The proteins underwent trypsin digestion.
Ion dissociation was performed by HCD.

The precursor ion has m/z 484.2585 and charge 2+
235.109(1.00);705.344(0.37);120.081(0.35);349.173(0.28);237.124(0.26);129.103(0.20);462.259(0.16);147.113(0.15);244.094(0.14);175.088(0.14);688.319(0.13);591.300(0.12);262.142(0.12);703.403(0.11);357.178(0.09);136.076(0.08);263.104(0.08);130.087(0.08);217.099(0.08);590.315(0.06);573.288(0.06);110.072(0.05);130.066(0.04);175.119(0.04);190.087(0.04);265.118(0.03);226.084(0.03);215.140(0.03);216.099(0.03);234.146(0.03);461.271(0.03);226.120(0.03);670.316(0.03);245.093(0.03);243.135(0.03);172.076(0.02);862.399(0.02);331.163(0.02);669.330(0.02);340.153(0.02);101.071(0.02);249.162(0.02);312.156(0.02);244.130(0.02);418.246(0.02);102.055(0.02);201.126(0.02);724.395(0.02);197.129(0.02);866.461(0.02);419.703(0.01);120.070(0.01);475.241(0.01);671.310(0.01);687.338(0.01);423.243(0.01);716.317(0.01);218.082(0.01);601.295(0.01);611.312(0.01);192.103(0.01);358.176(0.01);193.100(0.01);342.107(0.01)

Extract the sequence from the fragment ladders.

The neutral mass calculated from the precursor m/z 484.2585 and charge 2+ is 966.502 Da.

y ions, from the C-terminus, starting at water plus a proton (19.018):
y1 147.113: +128.095 = K
y2 234.146: +87.033 = S
y4 461.271: +227.125 = tentatively A + R, or L/I + N, or Q + V, order unknown
y5 590.315: +129.044 = E
y6 703.403: +113.088 = L/I
y7 866.461: +163.058 = Y
From the final y ion to the full peptide (MH+): 101.05 = T

Sequence with mass gaps: TYLE{227.125}SK. Leu and Ile weigh the same, so both are written L.

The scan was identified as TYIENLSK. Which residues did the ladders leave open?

NL accounts for the 227.125 gap (calc. 227.127).
The peptide's calculated mass is 966.502 Da.

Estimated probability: 99%
Labelled peaks: 147.11 y1; 234.15 y2; 461.27 y4; 590.32 y5; 703.40 y6; 866.46 y7; 265.12 b2; 129.10 y1-H2O; 130.09 y1-NH3; 573.29 y5-NH3; 237.12 a2; 102.06 immonium E; 136.08 immonium Y
Probably mixed in: DFNELSDK [z=2] - 262.14 y2; 263.10 b2; 349.17 y3; 462.26 y4; 591.30 y5; 705.34 y6